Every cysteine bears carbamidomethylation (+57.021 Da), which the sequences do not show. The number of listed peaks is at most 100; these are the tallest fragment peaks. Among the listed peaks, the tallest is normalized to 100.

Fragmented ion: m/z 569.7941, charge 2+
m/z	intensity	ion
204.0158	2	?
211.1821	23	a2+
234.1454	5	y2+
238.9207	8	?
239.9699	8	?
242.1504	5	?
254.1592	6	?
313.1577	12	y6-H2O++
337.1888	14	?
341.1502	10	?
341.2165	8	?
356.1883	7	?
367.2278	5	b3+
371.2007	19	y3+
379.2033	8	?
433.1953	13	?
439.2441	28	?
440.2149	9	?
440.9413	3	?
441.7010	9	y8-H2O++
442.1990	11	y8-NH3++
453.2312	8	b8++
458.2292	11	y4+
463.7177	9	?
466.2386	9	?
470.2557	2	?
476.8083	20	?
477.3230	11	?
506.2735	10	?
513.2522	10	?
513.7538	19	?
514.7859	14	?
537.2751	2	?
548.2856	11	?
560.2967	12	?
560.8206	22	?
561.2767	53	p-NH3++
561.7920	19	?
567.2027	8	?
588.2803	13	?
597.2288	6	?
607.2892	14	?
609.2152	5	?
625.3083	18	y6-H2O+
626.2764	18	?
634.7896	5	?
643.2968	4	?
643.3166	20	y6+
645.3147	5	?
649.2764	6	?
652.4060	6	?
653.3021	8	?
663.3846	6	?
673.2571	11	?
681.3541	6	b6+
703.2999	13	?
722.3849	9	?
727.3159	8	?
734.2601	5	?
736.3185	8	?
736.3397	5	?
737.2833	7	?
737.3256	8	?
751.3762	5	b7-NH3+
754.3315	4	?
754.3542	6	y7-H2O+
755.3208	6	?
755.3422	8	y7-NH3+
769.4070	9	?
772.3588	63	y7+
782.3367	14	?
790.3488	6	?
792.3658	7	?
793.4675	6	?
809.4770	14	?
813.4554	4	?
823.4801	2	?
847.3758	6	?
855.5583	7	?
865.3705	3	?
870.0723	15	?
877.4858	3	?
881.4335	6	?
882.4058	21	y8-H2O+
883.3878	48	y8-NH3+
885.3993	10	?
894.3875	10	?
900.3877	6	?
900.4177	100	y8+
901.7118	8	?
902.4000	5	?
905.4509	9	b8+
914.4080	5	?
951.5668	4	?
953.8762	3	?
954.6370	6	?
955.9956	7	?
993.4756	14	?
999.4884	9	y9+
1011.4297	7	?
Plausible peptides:
#1 [Delta:H(2)C(2)]-LVQEQGSHSK (very likely)
Matched intensity: 41%; Protein: Myosin-10 (MYH10, P35580); Protein positions: 553-562; Measured neutral mass: 1137.574 Da; Stretches of unproven order: Q5-G6, S9-K10

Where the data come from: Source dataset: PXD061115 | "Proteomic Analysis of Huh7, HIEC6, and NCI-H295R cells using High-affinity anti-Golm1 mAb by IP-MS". The sample was obtained from Homo sapiens. Sample conditions: strain: NCI-H295R; treatment: control IgG pull-down; extract: immunoprecipitation. The digestion used trypsin. MS used: Bruker Daltonics timsTOF series.